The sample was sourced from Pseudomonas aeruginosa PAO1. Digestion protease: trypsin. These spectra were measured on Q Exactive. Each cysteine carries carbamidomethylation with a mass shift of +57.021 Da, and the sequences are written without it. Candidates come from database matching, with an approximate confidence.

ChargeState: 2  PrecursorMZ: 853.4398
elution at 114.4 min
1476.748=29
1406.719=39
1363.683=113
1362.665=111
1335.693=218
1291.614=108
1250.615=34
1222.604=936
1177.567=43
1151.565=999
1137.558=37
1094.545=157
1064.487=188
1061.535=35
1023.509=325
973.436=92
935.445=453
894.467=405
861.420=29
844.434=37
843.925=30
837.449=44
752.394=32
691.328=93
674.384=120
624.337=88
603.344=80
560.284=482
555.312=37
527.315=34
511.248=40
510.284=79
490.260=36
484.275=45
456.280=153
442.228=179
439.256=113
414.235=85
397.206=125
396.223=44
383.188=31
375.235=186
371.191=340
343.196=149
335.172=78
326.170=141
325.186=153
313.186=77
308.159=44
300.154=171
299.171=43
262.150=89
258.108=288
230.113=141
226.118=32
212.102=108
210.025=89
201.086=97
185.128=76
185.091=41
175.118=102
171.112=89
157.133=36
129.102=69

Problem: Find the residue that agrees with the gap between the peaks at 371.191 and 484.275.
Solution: The step is 113.084; leucine or isoleucine (L/I) has residue mass 113.084 and matches it.

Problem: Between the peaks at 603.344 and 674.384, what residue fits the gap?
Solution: Gap 71.040: alanine (A), residue mass 71.037.

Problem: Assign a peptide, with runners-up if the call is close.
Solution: LGEALAGAEGYALDISR, 0.99

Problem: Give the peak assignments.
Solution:
  157.133 internal AL-CO
  171.112 b2
  175.118 y1
  185.128 internal AL
  201.086 internal EA
  258.108 internal GEA
  262.150 y2
  300.154 b3
  313.186 internal ALAG
  371.191 b4
  375.235 y3
  456.280 a5
  484.275 b5
  490.260 y4
  527.315 a6
  555.312 b6
  603.344 y5
  674.384 y6
  837.449 y7
  844.434 precursor-H2O²⁺
  894.467 y8
  1023.509 y9
  1094.545 y10
  1151.565 y11
  1222.604 y12
  1335.693 y13
  1406.719 y14
Likely interfering peptide: QTIANLEPFMPQGMK [z=2] - b2 230.113, y3 335.172, b3 343.196, b4 414.235, y5 560.284, y6 691.328, y8 935.445, y9 1064.487, y10 1177.567, y11 1291.614